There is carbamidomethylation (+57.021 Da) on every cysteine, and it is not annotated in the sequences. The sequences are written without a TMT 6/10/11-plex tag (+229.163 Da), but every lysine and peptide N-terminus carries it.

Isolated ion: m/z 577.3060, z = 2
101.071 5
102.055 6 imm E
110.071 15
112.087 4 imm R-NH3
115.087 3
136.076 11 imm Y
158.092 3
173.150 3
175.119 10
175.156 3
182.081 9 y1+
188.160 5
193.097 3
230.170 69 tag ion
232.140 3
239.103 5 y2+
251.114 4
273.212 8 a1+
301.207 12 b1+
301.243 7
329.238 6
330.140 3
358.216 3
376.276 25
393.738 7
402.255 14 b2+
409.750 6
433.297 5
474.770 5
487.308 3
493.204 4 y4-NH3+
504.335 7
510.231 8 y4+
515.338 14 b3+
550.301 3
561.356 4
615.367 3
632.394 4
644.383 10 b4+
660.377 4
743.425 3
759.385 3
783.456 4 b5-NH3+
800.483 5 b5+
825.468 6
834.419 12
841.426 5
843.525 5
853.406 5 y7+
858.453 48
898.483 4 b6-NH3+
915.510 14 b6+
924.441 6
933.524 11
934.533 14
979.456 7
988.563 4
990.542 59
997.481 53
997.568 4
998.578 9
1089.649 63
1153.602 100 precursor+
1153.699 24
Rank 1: ATIERDGY 0.99
Modified residues: only the fixed ones | Molecular formula: C47[13C]4H81N12[15N]O17 | Calculated mass: 1152.5978 Da | Error: -0.3 ppm | Share of listed intensity explained: 38% | Protein: Aconitate hydratase, mitochondrial (ACO2, Q99798) | Species: Homo sapiens | Observed mass: 1152.597 Da

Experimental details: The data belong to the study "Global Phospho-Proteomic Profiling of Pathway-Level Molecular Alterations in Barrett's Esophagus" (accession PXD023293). In terms of species, the sample is from Homo sapiens. Sample conditions: material: esophageal biopsy; multiplexed: Barrett's esophagus, paired adjacent normal and non-Barrett's control biopsies. Cleaved with trypsin. Mass spectrometer used: Q Exactive HF-X. Fragment peaks have been charge-reduced to 1+ wherever their charge could be determined.